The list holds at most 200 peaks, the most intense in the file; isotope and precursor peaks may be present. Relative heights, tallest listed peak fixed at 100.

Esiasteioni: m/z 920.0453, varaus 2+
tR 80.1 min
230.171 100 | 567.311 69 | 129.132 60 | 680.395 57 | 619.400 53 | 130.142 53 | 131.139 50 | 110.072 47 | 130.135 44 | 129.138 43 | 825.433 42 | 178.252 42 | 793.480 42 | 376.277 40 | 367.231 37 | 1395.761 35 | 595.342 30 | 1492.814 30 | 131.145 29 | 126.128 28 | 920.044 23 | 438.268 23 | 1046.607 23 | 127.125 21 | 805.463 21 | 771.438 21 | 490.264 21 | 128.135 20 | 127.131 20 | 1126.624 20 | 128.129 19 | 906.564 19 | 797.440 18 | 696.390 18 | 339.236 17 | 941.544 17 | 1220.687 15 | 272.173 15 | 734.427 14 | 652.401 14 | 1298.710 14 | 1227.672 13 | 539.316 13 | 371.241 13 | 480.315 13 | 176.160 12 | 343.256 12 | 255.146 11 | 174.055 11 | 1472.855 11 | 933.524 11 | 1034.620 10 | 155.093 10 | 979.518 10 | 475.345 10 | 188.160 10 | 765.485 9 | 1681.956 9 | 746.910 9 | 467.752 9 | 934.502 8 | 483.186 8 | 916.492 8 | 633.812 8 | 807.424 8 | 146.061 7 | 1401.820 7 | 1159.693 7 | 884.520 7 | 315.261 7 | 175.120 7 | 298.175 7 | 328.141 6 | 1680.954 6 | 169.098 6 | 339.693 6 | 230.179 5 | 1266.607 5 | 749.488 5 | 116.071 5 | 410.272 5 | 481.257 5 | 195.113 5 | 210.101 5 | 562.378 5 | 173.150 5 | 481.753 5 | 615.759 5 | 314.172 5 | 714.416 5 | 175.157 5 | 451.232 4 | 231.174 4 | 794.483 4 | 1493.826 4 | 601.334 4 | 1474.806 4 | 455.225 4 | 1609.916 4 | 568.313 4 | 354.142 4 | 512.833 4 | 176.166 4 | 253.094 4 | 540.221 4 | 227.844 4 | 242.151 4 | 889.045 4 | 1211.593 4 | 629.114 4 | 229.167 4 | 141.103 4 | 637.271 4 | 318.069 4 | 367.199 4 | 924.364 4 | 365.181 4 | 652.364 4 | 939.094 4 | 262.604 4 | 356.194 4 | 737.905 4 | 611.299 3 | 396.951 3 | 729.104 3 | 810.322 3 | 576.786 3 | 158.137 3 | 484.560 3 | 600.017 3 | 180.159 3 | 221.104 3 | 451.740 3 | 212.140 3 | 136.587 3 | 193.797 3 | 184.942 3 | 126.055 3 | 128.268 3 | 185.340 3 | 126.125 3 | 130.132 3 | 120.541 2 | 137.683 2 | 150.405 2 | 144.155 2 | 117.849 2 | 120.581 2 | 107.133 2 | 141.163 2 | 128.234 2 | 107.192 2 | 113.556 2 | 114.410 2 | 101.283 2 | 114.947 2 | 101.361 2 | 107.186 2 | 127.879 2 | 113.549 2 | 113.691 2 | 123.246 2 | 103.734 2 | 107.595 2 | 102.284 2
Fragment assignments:
y1	376.28
y2	475.35
y3	562.38
y4	619.40
y5	734.43
y6	805.46
y7	933.52
y8	1046.61
y9	1159.69
y11	1401.82
y12	1472.86
b1	367.23
b2	438.27
b3	567.31
b4	680.40
b5	793.48
b6	906.56
b7	1034.62
b9	1220.69
y7-17	916.49
a1	339.24
a2	410.27
a3	539.32
a4	652.40
a5	765.49
precursor^2+	920.04
internal LQ	242.15
internal AEL	314.17
immonium H	110.07
whole tag	230.17
reporter ion	126.13
reporter ion	126.13
reporter ion	127.13
reporter ion	127.13
reporter ion	128.13
reporter ion	128.14
reporter ion	129.13
reporter ion	129.14
reporter ion	130.13
reporter ion	130.14
reporter ion	130.14
reporter ion	131.14
reporter ion	131.15
whole tag isotope	231.17
b3 isotope	568.31
b5 isotope	794.48
Peptide matches:
1) [+229.1629]-HAELLLQADGSVK[+229.1629] (prob. 0.99)
Matched intensity: 58%; Bonds covered: 12 of 12; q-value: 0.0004; Protein match: Diaminopimelate decarboxylase (lysA, B8G0D4); Observed mass: 1838.076 Da

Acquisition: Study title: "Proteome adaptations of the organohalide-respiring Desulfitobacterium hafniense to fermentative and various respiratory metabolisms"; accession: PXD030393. Sample species: Desulfitobacterium hafniense DCB-2. Sample conditions: strain: DCB-2; material: cells; extract: OFF-Gel peptide fraction; fraction: 04. Enzyme used for proteolysis: trypsin. The peptide ions were fragmented by HCD; the mass spectrometer was Orbitrap Fusion Lumos.